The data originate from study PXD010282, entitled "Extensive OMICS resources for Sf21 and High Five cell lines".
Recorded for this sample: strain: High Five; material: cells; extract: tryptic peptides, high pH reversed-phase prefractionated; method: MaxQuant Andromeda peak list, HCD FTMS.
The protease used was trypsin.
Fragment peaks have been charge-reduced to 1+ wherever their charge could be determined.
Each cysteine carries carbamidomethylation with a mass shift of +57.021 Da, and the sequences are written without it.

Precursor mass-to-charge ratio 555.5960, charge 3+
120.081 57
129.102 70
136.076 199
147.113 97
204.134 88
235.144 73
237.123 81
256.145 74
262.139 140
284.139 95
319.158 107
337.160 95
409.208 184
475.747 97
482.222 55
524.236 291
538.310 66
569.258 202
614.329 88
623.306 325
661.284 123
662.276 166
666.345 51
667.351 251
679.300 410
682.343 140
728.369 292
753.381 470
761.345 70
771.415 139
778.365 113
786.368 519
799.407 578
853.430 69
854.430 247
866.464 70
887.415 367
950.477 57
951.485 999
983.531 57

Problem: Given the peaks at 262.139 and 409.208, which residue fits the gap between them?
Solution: Spacing 147.069 -> phenylalanine (F), residue mass 147.068.

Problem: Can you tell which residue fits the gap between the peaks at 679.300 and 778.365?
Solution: They sit 99.065 apart, and that matches valine (V) (residue mass 99.068).

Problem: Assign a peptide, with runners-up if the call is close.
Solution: QAHPMNVTYVDFDK - 0.99

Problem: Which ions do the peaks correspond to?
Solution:
mz,ion
120.08,imm(F)
129.10,y1-H2O+
136.08,imm(Y)
147.11,y1+
262.14,y2+
337.16,b3+
409.21,y3+
524.24,y4+
623.31,y5+
661.28,b6-H2O+
662.28,b6-NH3+
679.30,b6+
761.35,b7-NH3+
778.37,b7+
786.37,y6+
887.42,y7+